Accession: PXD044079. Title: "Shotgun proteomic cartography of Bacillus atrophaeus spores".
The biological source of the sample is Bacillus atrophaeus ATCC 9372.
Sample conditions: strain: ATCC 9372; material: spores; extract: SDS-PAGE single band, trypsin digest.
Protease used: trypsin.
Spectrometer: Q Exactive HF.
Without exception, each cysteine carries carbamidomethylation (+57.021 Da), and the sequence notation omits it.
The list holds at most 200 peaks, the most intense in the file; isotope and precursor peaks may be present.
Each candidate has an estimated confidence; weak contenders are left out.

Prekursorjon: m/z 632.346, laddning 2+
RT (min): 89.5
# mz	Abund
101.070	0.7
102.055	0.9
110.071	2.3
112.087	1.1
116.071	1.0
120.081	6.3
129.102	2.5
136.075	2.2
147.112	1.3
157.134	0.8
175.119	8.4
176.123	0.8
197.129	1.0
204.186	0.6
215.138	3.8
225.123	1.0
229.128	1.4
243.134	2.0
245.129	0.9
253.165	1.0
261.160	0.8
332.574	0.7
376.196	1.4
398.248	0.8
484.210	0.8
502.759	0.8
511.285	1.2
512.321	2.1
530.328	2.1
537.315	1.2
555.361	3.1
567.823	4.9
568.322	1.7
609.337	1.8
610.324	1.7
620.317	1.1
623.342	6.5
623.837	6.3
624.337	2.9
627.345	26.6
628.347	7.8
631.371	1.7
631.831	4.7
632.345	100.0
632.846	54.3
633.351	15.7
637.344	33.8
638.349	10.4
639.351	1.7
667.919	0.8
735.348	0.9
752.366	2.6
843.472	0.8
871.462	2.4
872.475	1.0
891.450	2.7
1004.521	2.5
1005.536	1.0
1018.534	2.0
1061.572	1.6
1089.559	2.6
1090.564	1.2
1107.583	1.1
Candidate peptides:
1. ELLRDPFFAR	99%
Modifications: none
Molecular formula: C59H90N16O15
Theoretical neutral mass: 1262.6772 Da
Bonds covered: 7 of 9
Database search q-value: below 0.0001
Species: Bacillus atrophaeus
Residues the ladder does not order: L3-R4, P6-F7
Assigned peaks: 102.055 a1, 112.087 imm(R-NH3), 120.081 imm(F), 175.119 y1, 176.123 y1 M+1, 215.138 a2, 225.123 b2-H2O, 229.128 y2-NH3, 243.134 b2, 245.129 internal PF, 376.196 y3-NH3, 511.285 y8²⁺, 512.321 b4, 567.823 y9²⁺, 568.322 y9²⁺ M+1, 609.337 b5-H2O, 610.324 b5-NH3, 620.317 y5-NH3, 623.342 precursor-H2O²⁺, 627.345 b5, 628.347 b5 M+1, 632.345 precursor²⁺, 632.846 precursor²⁺ M+1, 633.351 precursor²⁺ M+2, 637.344 y5, 638.349 y5 M+1, 639.351 y5 M+2, 735.348 y6-NH3, 752.366 y6, 843.472 a7, 871.462 b7, 891.450 y7-NH3, 1004.521 y8-NH3, 1018.534 b8, 1061.572 a9, 1089.559 b9, 1090.564 b9 M+1